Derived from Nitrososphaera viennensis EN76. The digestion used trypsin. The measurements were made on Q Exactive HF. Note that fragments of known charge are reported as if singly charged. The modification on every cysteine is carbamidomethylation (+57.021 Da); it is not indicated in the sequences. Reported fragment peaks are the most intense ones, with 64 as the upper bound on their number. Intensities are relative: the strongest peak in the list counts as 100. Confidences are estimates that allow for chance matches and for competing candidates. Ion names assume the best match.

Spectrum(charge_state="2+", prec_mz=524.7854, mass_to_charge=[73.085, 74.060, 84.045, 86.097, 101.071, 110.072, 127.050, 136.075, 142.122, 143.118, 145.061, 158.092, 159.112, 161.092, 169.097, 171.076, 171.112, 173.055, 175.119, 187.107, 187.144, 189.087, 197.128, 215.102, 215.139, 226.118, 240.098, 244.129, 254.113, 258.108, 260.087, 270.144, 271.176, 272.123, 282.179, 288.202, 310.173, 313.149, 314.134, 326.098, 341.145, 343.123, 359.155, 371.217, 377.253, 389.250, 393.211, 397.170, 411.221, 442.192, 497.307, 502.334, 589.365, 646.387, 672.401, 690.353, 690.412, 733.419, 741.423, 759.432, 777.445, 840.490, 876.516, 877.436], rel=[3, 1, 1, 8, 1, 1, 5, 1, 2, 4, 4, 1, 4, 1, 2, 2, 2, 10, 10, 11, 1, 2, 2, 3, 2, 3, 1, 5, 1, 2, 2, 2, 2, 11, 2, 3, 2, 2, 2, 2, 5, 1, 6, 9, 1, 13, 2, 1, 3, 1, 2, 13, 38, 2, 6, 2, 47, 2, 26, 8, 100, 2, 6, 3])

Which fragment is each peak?
175.119 y1, 288.202 y2, 389.250 y3, 502.334 y4, 589.365 y5, 690.412 y6, 777.445 y7, 876.516 y8, 173.055 b2, 272.123 b3, 359.155 b4, 158.092 y1-NH3, 271.176 y2-NH3, 672.401 y6-H2O, 759.432 y7-H2O, 254.113 b3-H2O, 341.145 b4-H2O, 442.192 b5-H2O, 145.061 a2, 244.129 a3, 159.112 int(VS-CO), 161.092 int(ST-CO), 169.097 int(VS-H2O), 171.076 int(ST-H2O), 187.107 int(VS), 187.144 int(IT-CO), 189.087 int(ST), 197.128 int(IT-H2O), 215.102 int(DV), 215.139 int(IT), 74.060 T immonium, 86.097 L/I immonium

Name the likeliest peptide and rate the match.
GDVSTSITLR
How sure: 0.99
Not ruled out: none

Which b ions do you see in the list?
b2, b3 and b4.

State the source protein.
Uncharacterized protein (NVIE_016740, A0A060HS03), residues 701 to 710.

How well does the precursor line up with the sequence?
We calculate m/z 524.7853, so the error is +0.2 ppm.